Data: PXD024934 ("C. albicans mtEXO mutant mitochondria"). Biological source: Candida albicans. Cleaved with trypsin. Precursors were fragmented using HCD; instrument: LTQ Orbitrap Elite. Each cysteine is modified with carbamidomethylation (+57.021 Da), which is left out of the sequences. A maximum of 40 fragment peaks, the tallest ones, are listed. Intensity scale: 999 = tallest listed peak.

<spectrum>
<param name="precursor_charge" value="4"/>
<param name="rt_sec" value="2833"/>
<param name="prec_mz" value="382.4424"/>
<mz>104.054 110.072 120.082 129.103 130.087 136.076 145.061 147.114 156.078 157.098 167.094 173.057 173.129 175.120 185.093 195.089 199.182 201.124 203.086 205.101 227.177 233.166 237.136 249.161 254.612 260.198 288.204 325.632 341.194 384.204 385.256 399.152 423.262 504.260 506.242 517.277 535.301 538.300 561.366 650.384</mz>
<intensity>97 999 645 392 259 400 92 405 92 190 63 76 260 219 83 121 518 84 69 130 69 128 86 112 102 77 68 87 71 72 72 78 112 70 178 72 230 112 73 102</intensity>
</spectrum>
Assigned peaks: 110.07 -> imm(H), 120.08 -> imm(F), 199.18 -> a2, 147.11 -> y1, 136.08 -> imm(Y), 129.10 -> y1-H2O, 130.09 -> y1-NH3, 195.09 -> int(GH), 399.15 -> int(PDAD), 341.19 -> y3, 504.26 -> y4, 227.18 -> b2, 167.09 -> int(GH-CO)
Possible identities:
1) LIPDADHNFYGHK - 90%
Formula: C70H99N19O20
Theoretical neutral mass: 1525.7314 Da
Precursor mass error: +6.0 ppm
Explained intensity: 57%
Cleavages seen: 4 of 12
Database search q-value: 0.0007
Measured neutral mass: 1525.740 Da
Order not fixed by the main ion series: P3-F9, G11-H12